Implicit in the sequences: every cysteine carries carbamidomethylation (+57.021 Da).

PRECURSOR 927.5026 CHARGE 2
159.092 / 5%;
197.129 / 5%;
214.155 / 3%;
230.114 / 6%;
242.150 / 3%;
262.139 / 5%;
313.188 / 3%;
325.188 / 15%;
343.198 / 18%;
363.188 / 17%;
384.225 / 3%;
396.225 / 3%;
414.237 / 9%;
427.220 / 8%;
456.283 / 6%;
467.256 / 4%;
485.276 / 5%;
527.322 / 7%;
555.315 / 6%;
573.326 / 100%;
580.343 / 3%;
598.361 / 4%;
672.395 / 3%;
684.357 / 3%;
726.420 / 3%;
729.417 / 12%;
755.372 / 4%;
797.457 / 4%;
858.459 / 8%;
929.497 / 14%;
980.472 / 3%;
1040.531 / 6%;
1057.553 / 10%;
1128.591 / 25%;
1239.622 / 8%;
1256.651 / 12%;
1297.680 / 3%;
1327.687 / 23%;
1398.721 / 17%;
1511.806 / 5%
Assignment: ITQLAAQAQAEGVPITDK, probability 99%
Modified residues: none | Molecular formula: C80H136N22O28 | Monoisotopic mass: 1852.9894 Da | Explained intensity: 93% | Bond coverage: 13 of 17 | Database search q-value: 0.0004 | Organism: Enterobacter cloacae | Neutral mass: 1852.991 Da | Residues whose order the peaks leave open: I1-Q3, P14-I15, D17-K18
Peak annotations: 573.326 (y5), 1128.591 (y11), 1327.687 (y13), 343.198 (b3), 363.188 (y3), 1398.721 (y14), 325.188 (b3-18), 929.497 (y9), 729.417 (y7), 1256.651 (y12), 1057.553 (y10), 414.237 (int. TQLA), 858.459 (y8), 1239.622 (y12-17), 427.220 (int. PITD), 527.322 (b5), 230.114 (int. TQ), 555.315 (y5-18), 1040.531 (y10-17), 456.283 (b4), 197.129 (b2-18), 262.139 (y2), 1511.806 (y15), 598.361 (b6), 797.457 (b8), 214.155 (int. QL-28), 242.150 (int. QL), 726.420 (b7), 580.343 (b6-18), 672.395 (y6), 313.188 (int. QLA), 384.225 (int. QLAA)

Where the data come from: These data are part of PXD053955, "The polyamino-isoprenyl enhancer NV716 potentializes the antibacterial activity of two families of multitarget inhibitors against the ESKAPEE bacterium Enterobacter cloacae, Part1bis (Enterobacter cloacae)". Organism(s): Enterobacter cloacae. The sample: strain: ATCC 23355; material: cell lysate; extract: streptavidin enrichment of click-labelled proteins. Enzyme used for proteolysis: trypsin. Instrument | Q Exactive Plus. Where isotope peaks gave a fragment's charge, it was converted to its singly charged m/z.